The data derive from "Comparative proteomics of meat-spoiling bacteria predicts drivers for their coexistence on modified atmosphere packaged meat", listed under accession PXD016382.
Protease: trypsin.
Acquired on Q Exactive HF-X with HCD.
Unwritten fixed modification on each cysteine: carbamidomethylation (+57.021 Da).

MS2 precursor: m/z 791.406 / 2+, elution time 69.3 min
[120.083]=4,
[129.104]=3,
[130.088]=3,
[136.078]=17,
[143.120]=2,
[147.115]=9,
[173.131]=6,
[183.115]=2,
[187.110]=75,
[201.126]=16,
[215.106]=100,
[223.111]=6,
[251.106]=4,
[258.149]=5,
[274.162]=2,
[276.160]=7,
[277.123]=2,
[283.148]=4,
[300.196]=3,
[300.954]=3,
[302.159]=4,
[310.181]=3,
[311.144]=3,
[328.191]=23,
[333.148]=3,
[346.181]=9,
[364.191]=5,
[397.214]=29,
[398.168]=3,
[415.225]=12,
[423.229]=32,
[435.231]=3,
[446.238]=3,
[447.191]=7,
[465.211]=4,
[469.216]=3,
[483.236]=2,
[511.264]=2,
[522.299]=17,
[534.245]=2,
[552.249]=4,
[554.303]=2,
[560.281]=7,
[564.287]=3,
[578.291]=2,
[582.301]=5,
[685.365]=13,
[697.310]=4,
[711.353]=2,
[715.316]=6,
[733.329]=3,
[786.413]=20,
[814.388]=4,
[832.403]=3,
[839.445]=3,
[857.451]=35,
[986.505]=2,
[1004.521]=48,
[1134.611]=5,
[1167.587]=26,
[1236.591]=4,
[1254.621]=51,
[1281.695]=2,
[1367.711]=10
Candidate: DVISYFATYVFEK
Reliability: very strong
Other possibilities: none close
PTMs: none | Chemical formula: C77H108N14O22 | Matched intensity: 88% | Bond coverage: 11 of 12 | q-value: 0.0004
Assignments: y1 +K 147.115; y2 +E 276.160; y3 +F 423.229; y4 +V 522.299; y5 +Y 685.365; y6 +T 786.413; y7 +A 857.451; y8 +F 1004.521; y9 +Y 1167.587; y10 +S 1254.621; y11 +I 1367.711; b2 +DV 215.106; b3 +I 328.191; b4 +S 415.225; b5 +Y 578.291; y1-H2O 129.104; y1-NH3 130.088; y2-H2O 258.149; y7-H2O 839.445; y8-H2O 986.505; b3-H2O 310.181; b4-H2O 397.214; b5-H2O 560.281; a2 187.110; a3 300.196; IS-CO internal 173.131; IS-H2O internal 183.115; IS internal 201.126; SY-CO internal 223.111; SY internal 251.106; FE internal 277.123; YF-CO internal 283.148; YF internal 311.144; ISY-H2O internal 346.181; ISY internal 364.191; ATYV internal 435.231; SYFA internal 469.216; ISYF internal 511.264; imm. F 120.083; imm. Y 136.078